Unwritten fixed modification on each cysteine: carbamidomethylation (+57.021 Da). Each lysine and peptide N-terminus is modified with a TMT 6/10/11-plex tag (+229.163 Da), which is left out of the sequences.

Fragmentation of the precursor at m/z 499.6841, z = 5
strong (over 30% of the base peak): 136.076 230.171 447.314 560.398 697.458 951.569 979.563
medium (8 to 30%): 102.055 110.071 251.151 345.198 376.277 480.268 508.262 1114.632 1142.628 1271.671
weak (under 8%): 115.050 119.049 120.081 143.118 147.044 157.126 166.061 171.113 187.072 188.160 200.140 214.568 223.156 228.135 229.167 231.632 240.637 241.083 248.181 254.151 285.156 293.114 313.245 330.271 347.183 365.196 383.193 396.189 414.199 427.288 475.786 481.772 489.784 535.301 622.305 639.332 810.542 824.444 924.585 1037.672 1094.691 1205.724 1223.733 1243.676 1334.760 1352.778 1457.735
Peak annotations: 376.277 y1, 447.314 y2, 560.398 y3, 697.458 y4, 810.542 y5, 924.585 y6, 1037.672 y7, 1094.691 y8, 1223.733 y9, 1352.778 y10, 345.198 b1, 508.262 b2, 622.305 b3, 979.563 b4, 1142.628 b5, 1271.671 b6, 1457.735 b8, 1205.724 y9-18, 1334.760 y10-18, 481.772 b4-17(2+), 480.268 a2, 951.569 a4, 1114.632 a5, 1243.676 a6, 143.118 internal GI-28, 171.113 internal GI, 187.072 internal EG, 200.140 internal IN-28, 223.156 internal IH-28, 228.135 internal IN, 251.151 internal IH, 285.156 internal GIN, 293.114 internal YE, 365.196 internal NIH, 414.199 internal EGIN, 102.055 imm(E), 110.071 imm(H), 136.076 imm(Y), 230.171 whole tag
Top candidate: DYNKYEEGINIHLAK 99%
Modifications: only the fixed ones | Molecular formula: C105[13C]12H183N24[15N]3O32 | Calculated mass: 2493.3836 Da | Precursor mass error: +0.2 ppm | Share of listed intensity explained: 89% | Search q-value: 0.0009 | From protein: Cleavage stimulation factor subunit 3 (CSTF3, Q12996) | Protein positions: 189-203 | Observed mass: 2493.384 Da | Residues the ladder does not order: none

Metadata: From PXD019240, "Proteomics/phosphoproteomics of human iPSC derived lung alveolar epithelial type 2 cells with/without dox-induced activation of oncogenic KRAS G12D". Derived from Homo sapiens. Human iPSC-derived alveolar epithelial type 2 cells (iAEC2s) engineered with a doxycycline-inducible oncogenic KRAS G12D cassette were used to model the earliest events of lung adenocarcinoma initiation. Dox-exposed and vehicle-exposed cells were compared by TMT-labelled deep proteomics and phosphoproteomics; all eight samples were pooled in one TMT set, so every run holds both conditions. Experimental condition: strain: iPSC line with NKX2-1 GFP and SFTPC tdTomato reporters; material: iPSC-derived alveolar epithelial type 2 cells; genotype: doxycycline-inducible KRAS G12D in AAVS1; extract: whole proteome; tmt mix: doxycycline vs vehicle. Digested with trypsin. Acquisition instrument: Q Exactive HF-X. Peaks come from MaxQuant's processed lists, in which most multiply charged fragments are given as 1+.